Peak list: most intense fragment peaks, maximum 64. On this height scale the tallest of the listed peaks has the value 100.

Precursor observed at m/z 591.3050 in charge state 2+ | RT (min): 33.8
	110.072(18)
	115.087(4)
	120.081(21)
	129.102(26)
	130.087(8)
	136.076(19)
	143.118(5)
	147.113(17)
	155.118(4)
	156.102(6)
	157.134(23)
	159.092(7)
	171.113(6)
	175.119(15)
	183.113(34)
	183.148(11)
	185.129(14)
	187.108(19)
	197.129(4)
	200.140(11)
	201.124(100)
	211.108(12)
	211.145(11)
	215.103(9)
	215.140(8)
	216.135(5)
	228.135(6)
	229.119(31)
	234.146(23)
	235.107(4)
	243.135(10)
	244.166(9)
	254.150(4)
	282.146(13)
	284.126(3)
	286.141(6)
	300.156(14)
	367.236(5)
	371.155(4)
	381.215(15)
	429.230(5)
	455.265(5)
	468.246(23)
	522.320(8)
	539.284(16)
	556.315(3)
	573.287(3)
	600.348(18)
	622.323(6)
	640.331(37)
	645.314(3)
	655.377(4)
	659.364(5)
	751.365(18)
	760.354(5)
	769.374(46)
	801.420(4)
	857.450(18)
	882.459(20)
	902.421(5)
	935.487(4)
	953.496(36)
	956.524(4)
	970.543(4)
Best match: EVALETASFSK
Certainty: confident, 99%
Chemical formula: C52H84N12O19 | Intensity explained: 65% | Backbone bonds with an ion: 9 of 10 | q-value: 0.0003
Annotation:
m/z 120.081: Imm-F
m/z 129.102: y1-H2O
m/z 130.087: y1-NH3
m/z 143.118: internal VA-CO
m/z 147.113: y1
m/z 157.134: internal AL-CO
m/z 171.113: internal VA
m/z 185.129: internal AL
m/z 201.124: a2
m/z 211.108: b2-H2O
m/z 215.140: internal LE-CO
m/z 216.135: y2-H2O
m/z 229.119: b2
m/z 234.146: y2
m/z 235.107: internal SF
m/z 243.135: internal LE
m/z 282.146: b3-H2O
m/z 300.156: b3
m/z 381.215: y3
m/z 468.246: y4
m/z 539.284: y5
m/z 622.323: y6-H2O
m/z 640.331: y6
m/z 751.365: y7-H2O
m/z 769.374: y7
m/z 882.459: y8
m/z 935.487: y9-H2O
m/z 953.496: y9

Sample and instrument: Sample: Triticum aestivum. GFP-tagged wheat proteins TaRACK1B, TaSGT1 and TaHSP90 were transiently expressed in wheat protoplasts and immunoprecipitated to identify their co-purifying interacting proteins by LC-MS/MS. Each run holds the pull-down of one bait protein. Conditions of this sample: material: protoplasts; genotype: transient expression of TaSGT1-GFP; treatment: bait TaSGT1-GFP; time: 16 h after transfection; extract: immunoprecipitation eluate. The protease here was trypsin. The spectra were recorded with HCD fragmentation.